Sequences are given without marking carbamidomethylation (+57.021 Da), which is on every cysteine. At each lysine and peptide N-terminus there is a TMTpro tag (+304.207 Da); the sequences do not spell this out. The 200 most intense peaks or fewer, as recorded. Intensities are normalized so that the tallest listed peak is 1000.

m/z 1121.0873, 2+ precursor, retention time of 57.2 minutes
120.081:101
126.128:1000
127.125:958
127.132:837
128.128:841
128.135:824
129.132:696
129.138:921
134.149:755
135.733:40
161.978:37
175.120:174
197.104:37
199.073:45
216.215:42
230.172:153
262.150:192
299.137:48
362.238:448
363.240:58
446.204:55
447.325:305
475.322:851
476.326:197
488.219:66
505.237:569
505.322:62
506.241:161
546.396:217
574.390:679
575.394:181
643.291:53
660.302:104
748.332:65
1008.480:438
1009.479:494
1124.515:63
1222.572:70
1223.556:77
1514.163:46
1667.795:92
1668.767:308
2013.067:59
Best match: GLVPSNFVDFIQDNESR
Match confidence: high, 99%
Mods: only the fixed ones
Theoretical neutral mass: 2240.1398 Da
Precursor error: +9.0 ppm
Intensity explained: 92%
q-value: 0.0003
Measured neutral mass: 2240.160 Da
Order not shown by the fragments: P4-F7, V8-D9, F10-I11, Q12-D13, N14-E15
Identified fragments: 120.08: Imm-F; 126.13: tag reporter; 127.13: tag reporter; 127.13: tag reporter; 128.13: tag reporter; 128.14: tag reporter; 129.13: tag reporter; 129.14: tag reporter; 134.15: tag reporter; 175.12: y(1); 262.15: y(2); 299.14: int(PSN); 362.24: b(1); 363.24: b(1) 13C; 446.20: int(PSNF); 447.33: a(2); 475.32: b(2); 476.33: b(2) 13C; 488.22: y(4)-17; 505.24: y(4); 506.24: y(4) 13C; 546.40: a(3); 574.39: b(3); 575.39: b(3) 13C; 660.30: int(PSNFVD); 748.33: y(6); 1008.48: y(8); 1009.48: y(8) 13C; 1222.57: y(10); 1667.80: y(14)

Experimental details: The sample was taken from Mus musculus. Sample details: material: medial prefrontal cortex. Proteins were cut into peptides with trypsin. Analysis was carried out on Orbitrap Fusion Lumos.